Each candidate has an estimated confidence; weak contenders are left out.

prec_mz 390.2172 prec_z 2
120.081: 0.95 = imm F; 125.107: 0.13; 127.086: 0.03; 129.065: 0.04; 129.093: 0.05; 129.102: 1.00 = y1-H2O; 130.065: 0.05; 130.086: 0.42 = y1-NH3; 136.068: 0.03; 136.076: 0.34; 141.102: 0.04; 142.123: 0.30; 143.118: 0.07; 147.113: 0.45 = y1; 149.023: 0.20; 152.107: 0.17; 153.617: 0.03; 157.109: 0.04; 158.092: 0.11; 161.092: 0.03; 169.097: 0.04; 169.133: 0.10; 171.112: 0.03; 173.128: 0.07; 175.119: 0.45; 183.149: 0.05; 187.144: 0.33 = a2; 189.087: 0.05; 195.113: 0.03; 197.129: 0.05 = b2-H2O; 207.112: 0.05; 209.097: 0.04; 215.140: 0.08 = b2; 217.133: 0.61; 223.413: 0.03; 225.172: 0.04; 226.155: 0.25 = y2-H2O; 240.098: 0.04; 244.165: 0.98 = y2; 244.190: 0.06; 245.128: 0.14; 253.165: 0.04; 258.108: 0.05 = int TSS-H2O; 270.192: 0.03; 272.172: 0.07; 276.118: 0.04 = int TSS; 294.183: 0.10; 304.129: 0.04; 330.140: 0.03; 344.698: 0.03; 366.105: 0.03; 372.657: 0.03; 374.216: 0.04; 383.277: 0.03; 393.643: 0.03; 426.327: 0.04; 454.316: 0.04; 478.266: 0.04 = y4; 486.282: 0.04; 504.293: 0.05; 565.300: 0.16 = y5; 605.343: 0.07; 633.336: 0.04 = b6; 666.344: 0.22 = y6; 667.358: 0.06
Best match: LTSSFPK (prob. 98%)
Molecular formula: C36H58N8O11; Error: -3.4 ppm; Explained intensity: 54%; Neutral mass: 778.420 Da; Residues the ladder does not order: S4-F5

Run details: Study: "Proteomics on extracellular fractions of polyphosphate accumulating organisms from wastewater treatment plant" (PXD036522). Recorded for this sample: organism: polyphosphate accumulating organism enrichment (Ca. Accumulibacter, Dechloromonas); material: extracellular polymeric substances of enrichment biomass; treatment: 13C-acetate labelling; medium: mineral medium with acetate and yeast extract; setting: anaerobic-aerobic sequencing batch reactor, end of aerobic phase; extract: alkaline EPS extraction (0.1 M NaOH, 80 °C). The sample was digested using trypsin. Note that the data were acquired on Q Exactive with HCD fragmentation.